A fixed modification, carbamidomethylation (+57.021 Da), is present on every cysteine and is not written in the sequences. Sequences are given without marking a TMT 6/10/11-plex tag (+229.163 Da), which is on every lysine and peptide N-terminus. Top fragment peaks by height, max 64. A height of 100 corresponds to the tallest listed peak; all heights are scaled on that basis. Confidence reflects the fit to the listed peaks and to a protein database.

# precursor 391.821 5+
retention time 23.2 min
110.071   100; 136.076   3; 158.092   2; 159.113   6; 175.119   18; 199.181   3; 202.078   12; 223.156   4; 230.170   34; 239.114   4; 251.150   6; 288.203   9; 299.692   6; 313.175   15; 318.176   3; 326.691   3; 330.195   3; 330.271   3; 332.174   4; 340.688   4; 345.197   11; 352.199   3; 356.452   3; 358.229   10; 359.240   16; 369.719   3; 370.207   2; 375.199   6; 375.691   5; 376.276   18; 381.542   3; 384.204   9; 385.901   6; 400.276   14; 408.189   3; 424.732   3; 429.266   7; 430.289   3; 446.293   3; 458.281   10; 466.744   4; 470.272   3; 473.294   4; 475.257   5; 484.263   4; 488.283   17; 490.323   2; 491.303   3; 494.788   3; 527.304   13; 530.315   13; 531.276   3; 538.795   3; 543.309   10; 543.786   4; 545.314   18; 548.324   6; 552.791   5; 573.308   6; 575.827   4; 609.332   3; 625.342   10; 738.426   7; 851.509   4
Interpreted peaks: y1 175.119 | y2 288.203 | y3 359.240 | y4 488.283 | y5 625.342 | y5++ 313.175 | y6 738.426 | y6++ 369.719 | y7 851.509 | y8++ 494.788 | y8+++ 330.195 | y9++ 545.314 | b1 358.229 | b2 429.266 | b3 543.309 | b4++ 340.688 | b5++ 384.204 | b7++ 484.263 | b8++ 552.791 | b9++ 609.332 | y1-NH3 158.092 | y4-H2O 470.272 | b4-NH3++ 332.174 | b5-H2O++ 375.199 | b5-NH3++ 375.691 | b6-H2O++ 424.732 | b7-H2O++ 475.257 | b8-H2O++ 543.786 | int(HL-CO) 223.156 | int(TH) 239.114 | int(HL) 251.150 | int(THL) 352.199 | immonium H 110.071 | tag ion 230.170
ID: QANHSVTHLLHEALR (confidence 99%)
Mods: only the fixed ones; Molecular formula: C82[13C]4H140N27[15N]O24; Theoretical neutral mass: 1954.0700 Da; Bonds covered: 14 of 14; Source protein: Alanine--tRNA ligase (alaS, A0A1N7NGJ3); Position in protein: 576-590; Neutral mass: 1954.069 Da; Termini: one end was not made by the enzyme; Order not shown by the fragments: none

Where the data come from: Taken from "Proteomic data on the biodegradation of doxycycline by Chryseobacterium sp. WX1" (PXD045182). The sample was taken from Chryseobacterium sp. P567. Proteins were subjected to digestion with trypsin. The mass spectrometer used was Orbitrap Exploris 480, with HCD as the fragmentation method.